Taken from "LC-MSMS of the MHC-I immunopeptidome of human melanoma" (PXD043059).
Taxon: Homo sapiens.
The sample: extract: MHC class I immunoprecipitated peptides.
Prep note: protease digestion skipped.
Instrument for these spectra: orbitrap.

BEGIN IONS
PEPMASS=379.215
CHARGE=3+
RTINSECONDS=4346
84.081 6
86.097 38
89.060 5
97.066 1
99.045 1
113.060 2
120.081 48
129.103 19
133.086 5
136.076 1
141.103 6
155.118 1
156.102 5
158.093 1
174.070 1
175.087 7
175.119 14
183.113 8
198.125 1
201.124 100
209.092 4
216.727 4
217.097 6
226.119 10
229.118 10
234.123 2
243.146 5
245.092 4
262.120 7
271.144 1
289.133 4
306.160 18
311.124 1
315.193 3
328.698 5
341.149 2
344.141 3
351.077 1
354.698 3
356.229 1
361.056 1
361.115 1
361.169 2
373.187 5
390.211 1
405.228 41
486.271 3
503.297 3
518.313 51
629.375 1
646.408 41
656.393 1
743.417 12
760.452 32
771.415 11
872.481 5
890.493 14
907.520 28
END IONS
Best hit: DLFNKLVMR, very strong
Modifications: none; Calculated mass: 1134.6219 Da; Intensity explained: 78%; Bond coverage: 7 of 8; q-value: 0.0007; Observed mass: 1134.623 Da
Fragment matches: 201.124 -> a2, 518.313 -> y4, 120.081 -> immonium F, 405.228 -> y3, 646.408 -> y5, 86.097 -> immonium L/I, 760.452 -> y6, 907.520 -> y7, 306.160 -> y2, 890.493 -> y7-NH3, 175.119 -> y1, 743.417 -> y6-NH3, 229.118 -> b2, 262.120 -> internal-FN, 84.081 -> immonium K-NH3, 243.146 -> internal-NK, 289.133 -> y2-NH3, 503.297 -> internal-LFNK, 315.193 -> y5-NH3 2+, 234.123 -> internal-FN-CO, 390.211 -> internal-FNK, 629.375 -> y5-NH3, 158.093 -> y1-NH3, 356.229 -> internal-NKL